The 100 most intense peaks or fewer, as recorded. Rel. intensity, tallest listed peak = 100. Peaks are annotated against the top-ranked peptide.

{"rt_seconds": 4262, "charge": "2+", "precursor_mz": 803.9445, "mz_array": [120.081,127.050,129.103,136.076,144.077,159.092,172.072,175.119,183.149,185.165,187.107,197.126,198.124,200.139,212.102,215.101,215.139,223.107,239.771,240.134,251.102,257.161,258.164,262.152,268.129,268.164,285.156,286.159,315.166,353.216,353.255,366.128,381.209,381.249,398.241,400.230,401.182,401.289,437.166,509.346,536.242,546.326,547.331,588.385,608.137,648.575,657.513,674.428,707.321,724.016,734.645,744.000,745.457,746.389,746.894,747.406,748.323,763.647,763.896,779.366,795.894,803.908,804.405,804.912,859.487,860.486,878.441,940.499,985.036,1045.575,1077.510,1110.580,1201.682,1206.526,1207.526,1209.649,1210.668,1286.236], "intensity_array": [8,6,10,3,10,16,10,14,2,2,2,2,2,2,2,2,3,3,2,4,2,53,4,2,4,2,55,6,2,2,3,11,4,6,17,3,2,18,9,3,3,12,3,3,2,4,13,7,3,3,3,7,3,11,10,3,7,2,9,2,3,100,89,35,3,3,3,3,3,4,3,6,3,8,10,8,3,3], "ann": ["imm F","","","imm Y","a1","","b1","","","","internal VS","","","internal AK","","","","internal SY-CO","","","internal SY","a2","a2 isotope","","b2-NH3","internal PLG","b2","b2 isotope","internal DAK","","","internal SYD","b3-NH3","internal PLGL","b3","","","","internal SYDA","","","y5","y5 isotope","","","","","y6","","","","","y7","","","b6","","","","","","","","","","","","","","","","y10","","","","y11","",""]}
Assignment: (+57.02)-NLLVSYDAKPLGLF
Estimated confidence: probable, 90%
Mods: carbamidomethylation on the N-terminus | Chemical formula: C76H119N17O21 | Calculated monoisotopic mass: 1605.8766 Da | Mass error: -1.4 ppm | Explained intensity: 36% | Bonds covered: 8 of 13 | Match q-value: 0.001 | Residues the ladder does not order: S5-Y6, P10-F14

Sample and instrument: Proteolytic enzyme: trypsin. Recorded with HCD fragmentation (instrument: Q Exactive HF).